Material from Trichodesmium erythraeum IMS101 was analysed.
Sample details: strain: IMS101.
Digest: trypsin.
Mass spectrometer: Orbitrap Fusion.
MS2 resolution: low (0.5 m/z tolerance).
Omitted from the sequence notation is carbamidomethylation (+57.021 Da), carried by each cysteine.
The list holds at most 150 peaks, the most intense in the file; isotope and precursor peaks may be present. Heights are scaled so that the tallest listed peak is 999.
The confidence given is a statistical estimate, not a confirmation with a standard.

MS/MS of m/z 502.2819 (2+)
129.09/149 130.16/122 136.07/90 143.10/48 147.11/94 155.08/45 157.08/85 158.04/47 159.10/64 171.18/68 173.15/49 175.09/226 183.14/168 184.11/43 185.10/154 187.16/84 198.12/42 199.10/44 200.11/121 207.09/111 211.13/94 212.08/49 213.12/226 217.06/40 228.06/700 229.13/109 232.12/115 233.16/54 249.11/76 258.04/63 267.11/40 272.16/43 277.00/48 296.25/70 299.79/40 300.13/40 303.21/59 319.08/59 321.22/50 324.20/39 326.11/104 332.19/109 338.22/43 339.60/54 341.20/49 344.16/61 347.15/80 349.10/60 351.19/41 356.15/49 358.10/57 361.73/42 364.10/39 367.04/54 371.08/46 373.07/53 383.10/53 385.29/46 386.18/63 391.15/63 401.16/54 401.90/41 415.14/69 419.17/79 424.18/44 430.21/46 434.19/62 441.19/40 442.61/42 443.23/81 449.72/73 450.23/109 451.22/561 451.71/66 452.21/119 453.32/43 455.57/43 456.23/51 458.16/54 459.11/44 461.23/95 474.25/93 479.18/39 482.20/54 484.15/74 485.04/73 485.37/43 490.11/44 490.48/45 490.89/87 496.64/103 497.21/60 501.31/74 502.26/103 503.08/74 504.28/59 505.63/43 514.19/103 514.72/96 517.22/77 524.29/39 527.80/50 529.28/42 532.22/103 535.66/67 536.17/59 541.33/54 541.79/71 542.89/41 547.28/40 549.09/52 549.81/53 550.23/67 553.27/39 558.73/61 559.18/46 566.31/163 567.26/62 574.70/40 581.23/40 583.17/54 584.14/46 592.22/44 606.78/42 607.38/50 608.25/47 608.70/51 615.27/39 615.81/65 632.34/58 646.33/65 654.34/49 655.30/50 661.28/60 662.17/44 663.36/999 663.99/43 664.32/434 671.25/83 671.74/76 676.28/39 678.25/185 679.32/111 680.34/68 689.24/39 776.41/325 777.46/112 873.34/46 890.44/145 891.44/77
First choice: INIPDIYR
Estimated probability: 0.99
Modified residues: none | Theoretical neutral mass: 1002.5498 Da | Error: -0.6 ppm | Matched intensity: 31% | Bonds covered: 7 of 7 | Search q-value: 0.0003 | From protein: Uncharacterized protein (Tery_0702, Q118D8) | Organism: Trichodesmium erythraeum | Precursor neutral mass: 1002.549 Da | Order taken from the database: none
Fragment assignments: {"175.09": "y(1)+", "338.22": "y(2)+", "451.22": "y(3)+", "566.31": "y(4)+", "663.36": "y(5)+", "332.19": "y(5)++", "776.41": "y(6)+", "890.44": "y(7)+", "228.06": "b(2)+", "341.20": "b(3)+", "553.27": "b(5)+", "157.08": "y(1)-H2O+", "211.13": "b(2)-NH3+", "324.20": "b(3)-NH3+", "200.11": "a(2)+", "136.07": "Y immonium", "567.26": "y(4)+ isotope", "777.46": "y(6)+ isotope", "891.44": "y(7)+ isotope"}